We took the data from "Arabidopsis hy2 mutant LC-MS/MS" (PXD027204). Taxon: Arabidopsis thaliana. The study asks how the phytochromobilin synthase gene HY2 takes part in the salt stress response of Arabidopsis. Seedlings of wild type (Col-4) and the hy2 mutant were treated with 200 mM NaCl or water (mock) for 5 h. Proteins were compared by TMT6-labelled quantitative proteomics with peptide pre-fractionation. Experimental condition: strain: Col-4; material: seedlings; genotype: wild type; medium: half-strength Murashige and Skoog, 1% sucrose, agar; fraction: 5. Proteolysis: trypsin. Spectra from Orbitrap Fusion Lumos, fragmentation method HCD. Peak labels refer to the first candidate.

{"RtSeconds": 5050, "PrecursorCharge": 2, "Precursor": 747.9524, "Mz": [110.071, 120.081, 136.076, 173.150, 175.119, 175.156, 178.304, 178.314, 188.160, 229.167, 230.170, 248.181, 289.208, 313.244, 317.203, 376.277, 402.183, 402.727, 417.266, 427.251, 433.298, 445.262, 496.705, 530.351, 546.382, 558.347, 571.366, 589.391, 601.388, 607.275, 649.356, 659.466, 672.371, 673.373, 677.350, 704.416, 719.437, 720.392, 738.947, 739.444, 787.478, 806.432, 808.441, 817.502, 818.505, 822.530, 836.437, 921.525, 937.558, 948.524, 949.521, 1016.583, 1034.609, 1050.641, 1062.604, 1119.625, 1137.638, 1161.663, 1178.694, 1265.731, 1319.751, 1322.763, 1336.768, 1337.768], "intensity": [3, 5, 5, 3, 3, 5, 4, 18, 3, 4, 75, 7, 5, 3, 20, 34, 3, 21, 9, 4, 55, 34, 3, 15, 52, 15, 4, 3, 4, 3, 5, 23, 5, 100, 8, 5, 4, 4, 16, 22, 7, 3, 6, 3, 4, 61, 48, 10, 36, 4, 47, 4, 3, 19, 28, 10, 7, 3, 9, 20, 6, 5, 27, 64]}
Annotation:
* 376.277 = y1 +K(tmt)
* 433.298 = y2 +G
* 546.382 = y3 +L
* 659.466 = y4 +I
* 822.530 = y5 +Y
* 937.558 = y6 +D
* 1050.641 = y7 +I
* 1178.694 = y8 +Q
* 317.203 = b1 +(tmt)-S
* 445.262 = b2 +Q
* 558.347 = b3 +I
* 673.373 = b4 +D
* 836.437 = b5 +Y
* 949.521 = b6 +I
* 1062.604 = b7 +L
* 1119.625 = b8 +G
* 427.251 = b2-H2O
* 289.208 = a1
* 417.266 = a2
* 530.351 = a3
* 808.441 = a5
* 921.525 = a6
* 1034.609 = a7
* 738.947 = precursor-H2O++
* 739.444 = precursor-NH3++
* 136.076 = immonium Y
* 230.170 = cleaved tag
Candidate: (tmt)-SQIDYILGK(tmt)
Match confidence: near certain, 99%
Not ruled out: nothing close
Precursor mass error: +2.9 ppm; Intensity explained: 73%; Bond coverage: 8 of 8; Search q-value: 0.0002; Observed mass: 1493.890 Da; Order not shown by the fragments: none